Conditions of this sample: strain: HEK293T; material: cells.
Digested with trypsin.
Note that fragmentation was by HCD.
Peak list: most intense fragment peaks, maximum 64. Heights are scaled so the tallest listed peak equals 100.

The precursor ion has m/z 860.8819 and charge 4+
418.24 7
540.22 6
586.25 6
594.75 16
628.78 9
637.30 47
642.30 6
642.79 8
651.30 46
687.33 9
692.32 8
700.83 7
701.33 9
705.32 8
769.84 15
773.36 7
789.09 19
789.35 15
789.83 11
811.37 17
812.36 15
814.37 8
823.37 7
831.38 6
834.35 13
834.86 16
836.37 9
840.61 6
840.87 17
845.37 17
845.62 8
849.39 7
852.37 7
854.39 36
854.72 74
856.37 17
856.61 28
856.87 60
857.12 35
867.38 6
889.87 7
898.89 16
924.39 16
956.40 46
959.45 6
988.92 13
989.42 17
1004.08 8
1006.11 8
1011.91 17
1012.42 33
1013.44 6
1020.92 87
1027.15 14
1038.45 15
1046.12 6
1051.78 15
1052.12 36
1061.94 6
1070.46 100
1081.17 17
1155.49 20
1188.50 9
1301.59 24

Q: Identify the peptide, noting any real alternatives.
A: WTHDKYQGDGIVEDEEETM(ox)ENNEEKKDR
P(correct): 99%
Next best: n/a

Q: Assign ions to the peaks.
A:
- 418.24: y3
- 705.32: y11++
- 769.84: y12++
- 834.35: y13++
- 898.89: y14++
- 956.40: y15++
- 1020.92: y16++
- 1070.46: y17++
- 1155.49: y19++
- 1006.11: y25+++
- 1051.78: y26+++
- 789.09: y26++++
- 540.22: b4
- 831.38: b6
- 959.45: b7
- 1188.50: b10
- 594.75: b10++
- 1301.59: b11
- 651.30: b11++
- 700.83: b12++
- 889.87: y14-H2O++
- 924.39: y15-CH4SO++
- 988.92: y16-CH4SO++
- 1011.91: y16-H2O++
- 1012.42: y16-NH3++
- 1038.45: y17-CH4SO++
- 1061.94: y17-NH3++
- 814.37: b6-NH3
- 586.25: b10-NH3++
- 642.30: b11-H2O++
- 642.79: b11-NH3++
- 692.32: b12-NH3++
- 856.37: p-H2O++++
- 856.61: p-NH3++++
- 701.33: b12++ M+1
- 789.35: y26++++ M+1
- 834.86: y13++ M+1
- 856.87: p-NH3++++ M+1
- 857.12: p-NH3++++ M+2
- 989.42: y16-CH4SO++ M+1